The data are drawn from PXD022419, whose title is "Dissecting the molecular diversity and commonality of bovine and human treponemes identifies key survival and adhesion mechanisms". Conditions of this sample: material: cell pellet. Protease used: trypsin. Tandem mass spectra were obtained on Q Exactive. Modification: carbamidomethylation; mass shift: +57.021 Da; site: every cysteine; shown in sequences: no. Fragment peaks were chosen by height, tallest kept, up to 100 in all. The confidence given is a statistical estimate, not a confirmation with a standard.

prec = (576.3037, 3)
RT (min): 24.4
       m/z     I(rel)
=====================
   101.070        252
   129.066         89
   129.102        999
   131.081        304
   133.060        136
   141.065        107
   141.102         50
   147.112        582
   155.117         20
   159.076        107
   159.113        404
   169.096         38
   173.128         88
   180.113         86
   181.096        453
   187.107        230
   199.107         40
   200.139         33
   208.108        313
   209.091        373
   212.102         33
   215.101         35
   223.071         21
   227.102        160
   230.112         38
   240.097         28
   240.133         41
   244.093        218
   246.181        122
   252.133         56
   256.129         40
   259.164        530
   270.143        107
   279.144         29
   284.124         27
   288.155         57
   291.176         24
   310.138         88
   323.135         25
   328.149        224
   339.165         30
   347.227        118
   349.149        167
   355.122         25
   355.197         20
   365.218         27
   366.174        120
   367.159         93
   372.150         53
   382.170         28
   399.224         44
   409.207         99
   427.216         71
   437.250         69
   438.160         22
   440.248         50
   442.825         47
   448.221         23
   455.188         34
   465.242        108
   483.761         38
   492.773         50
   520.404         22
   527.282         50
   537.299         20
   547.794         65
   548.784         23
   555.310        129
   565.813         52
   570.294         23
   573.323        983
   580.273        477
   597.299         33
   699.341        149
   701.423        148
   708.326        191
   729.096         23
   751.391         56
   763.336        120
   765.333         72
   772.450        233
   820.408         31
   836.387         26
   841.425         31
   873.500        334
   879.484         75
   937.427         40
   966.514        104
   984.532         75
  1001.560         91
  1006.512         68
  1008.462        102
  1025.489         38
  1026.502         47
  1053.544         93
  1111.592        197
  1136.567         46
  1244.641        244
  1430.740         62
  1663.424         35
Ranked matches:
* QPASVDQQTAKPETVK: confident, 99%
Molecular formula: C73H123N21O27 | Intensity explained: 72% | Cleavages seen: 11 of 15 | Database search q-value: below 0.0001
What each peak is:
147.112  y(1)
246.181  y(2)
347.227  y(3)
573.323  y(5)
701.423  y(6)
772.450  y(7)
873.500  y(8)
437.250  y(8)(2+)
1001.560  y(9)
1244.641  y(11)
1430.740  y(13)
751.391  y(14)(2+)
129.102  y(1)-H2O
555.310  y(5)-H2O
984.532  y(9)-NH3
492.773  y(9)-NH3(2+)
1111.592  y(10)-H2O
208.108  b(2)-H2O
209.091  b(2)-NH3
279.144  b(3)-H2O
366.174  b(4)-H2O
367.159  b(4)-NH3
465.242  b(5)-H2O
580.273  b(6)-H2O
708.326  b(7)-H2O
836.387  b(8)-H2O
937.427  b(9)-H2O
1008.462  b(10)-H2O
1136.567  b(11)-H2O
101.070  a(1)
570.294  p-H2O(3+)
131.081  AS-CO internal
141.065  AS-H2O internal
141.102  PA-CO internal
159.076  AS internal
159.113  SV-CO internal
169.096  PA internal
187.107  SV internal
199.107  PE-CO internal
200.139  AK internal
212.102  QT-H2O internal
215.101  VD internal
227.102  PE internal
230.112  QT internal
244.093  DQ internal
256.129  PAS internal
310.138  PET-H2O internal
328.149  PET internal
355.197  KPE internal
372.150  DQQ internal
427.216  PETV internal